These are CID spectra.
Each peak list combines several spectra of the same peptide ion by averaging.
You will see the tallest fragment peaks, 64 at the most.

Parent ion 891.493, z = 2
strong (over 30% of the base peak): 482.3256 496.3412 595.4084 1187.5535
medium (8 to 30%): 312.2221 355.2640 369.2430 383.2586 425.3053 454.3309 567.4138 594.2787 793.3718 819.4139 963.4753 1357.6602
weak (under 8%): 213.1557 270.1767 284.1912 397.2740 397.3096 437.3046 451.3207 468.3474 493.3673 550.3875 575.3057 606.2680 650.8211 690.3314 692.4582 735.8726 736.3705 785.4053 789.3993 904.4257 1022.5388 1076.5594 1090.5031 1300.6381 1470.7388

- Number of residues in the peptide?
  16 amino acid residues.

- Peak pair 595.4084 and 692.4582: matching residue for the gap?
  Between the peaks lies a gap of 97.0498, matching proline (P), for which the residue mass is 97.0528.

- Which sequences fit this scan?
  LVVLGIPWDVDTEGLR
Certainty: 0.99

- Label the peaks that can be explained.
  y10 at 1187.5535; b6 at 595.4084; b5 at 482.3256; a6 at 567.4138; int VLGI at 383.2586; y10(2+) at 594.2787; b3 at 312.2221; a5 at 454.3309; y12 at 1357.6602; b4 at 425.3053; int VVLG at 369.2430; y13(2+) 13C at 736.3705; y13(2+) at 735.8726; y7 at 789.3993; y6 at 690.3314; y8 at 904.4257; y5 at 575.3057; b2 at 213.1557; y14(2+) at 785.4053; y9 at 1090.5031; int VLG at 270.1767; y11(2+) at 650.8211; y11 at 1300.6381; int LGI at 284.1912; a4 at 397.3096; y13 at 1470.7388; b7 at 692.4582

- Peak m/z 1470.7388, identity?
  The signal at m/z 1470.7388 corresponds to y13, namely the last 13 residues (LGIPWDVDTEGLR), charge 1+.